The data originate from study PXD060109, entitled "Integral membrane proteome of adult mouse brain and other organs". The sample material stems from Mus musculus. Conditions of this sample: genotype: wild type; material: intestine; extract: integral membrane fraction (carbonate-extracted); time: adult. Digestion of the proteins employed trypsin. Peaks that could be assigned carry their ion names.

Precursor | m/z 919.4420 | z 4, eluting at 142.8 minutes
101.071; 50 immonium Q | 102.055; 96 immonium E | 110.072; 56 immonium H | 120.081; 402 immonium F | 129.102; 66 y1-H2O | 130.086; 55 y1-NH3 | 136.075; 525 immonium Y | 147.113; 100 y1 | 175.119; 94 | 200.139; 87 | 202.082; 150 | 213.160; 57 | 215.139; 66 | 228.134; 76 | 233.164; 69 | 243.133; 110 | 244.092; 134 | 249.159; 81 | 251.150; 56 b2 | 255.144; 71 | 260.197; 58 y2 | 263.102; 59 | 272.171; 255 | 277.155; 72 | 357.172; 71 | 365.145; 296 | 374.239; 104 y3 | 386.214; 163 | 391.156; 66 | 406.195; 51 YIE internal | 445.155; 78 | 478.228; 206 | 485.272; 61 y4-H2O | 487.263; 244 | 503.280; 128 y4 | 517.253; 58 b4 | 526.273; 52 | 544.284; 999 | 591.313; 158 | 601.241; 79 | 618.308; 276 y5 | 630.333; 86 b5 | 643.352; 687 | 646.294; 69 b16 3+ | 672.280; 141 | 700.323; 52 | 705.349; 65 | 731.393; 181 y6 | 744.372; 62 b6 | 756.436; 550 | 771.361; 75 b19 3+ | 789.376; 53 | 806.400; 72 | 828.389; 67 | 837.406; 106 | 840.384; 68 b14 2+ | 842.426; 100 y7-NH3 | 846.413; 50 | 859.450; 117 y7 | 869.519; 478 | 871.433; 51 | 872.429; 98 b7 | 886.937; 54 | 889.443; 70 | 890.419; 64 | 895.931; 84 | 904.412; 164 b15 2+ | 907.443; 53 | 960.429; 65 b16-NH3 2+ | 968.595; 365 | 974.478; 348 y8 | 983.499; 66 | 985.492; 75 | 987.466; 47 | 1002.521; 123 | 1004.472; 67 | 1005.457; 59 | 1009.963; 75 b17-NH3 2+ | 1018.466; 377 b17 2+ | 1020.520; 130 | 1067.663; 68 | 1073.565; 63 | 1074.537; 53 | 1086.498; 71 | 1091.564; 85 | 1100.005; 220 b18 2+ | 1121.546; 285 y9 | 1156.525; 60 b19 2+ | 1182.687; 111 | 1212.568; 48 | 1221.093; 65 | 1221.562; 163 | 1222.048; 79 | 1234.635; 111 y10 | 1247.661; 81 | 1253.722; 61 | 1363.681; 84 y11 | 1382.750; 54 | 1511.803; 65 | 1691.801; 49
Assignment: IHHELNQFC[Trioxidation]SAHTLQEVYIELFDQIDENLK
Est. probability: 0.80
Precursor neutral mass: 3673.739 Da